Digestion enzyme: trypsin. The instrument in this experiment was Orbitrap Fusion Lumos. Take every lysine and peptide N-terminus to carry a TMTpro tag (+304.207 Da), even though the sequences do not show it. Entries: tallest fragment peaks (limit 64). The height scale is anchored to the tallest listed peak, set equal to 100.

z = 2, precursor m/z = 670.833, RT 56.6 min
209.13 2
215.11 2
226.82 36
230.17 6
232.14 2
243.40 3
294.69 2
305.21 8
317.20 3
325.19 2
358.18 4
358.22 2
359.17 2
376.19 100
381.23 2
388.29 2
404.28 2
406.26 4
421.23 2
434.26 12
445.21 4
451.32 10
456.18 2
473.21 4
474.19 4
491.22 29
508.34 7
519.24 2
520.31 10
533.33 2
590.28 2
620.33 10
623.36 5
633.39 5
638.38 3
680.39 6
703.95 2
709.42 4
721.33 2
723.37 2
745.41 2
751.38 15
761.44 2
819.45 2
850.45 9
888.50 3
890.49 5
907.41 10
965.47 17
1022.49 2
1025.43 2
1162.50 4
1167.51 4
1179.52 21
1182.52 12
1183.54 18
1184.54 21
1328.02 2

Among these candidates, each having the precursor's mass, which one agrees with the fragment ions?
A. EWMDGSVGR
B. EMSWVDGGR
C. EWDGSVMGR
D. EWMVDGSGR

Choice D (EWMVDGSGR). Matching b and y ions: 7 for A, 3 for B, 5 for C and 12 for D.

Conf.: 0.99
Fragment assignments:
y2-NH3: 215.11
y2: 232.14
intact tag: 305.21
y4-H2O: 358.18
y4-NH3: 359.17
y4: 376.19
a1: 406.26
b1: 434.26
y5-H2O: 473.21
y5-NH3: 474.19
y5: 491.22
y6: 590.28
b2: 620.33
y7: 721.33
a3: 723.37
b3: 751.38
b4: 850.45
y8: 907.41
b5: 965.47
b6: 1022.49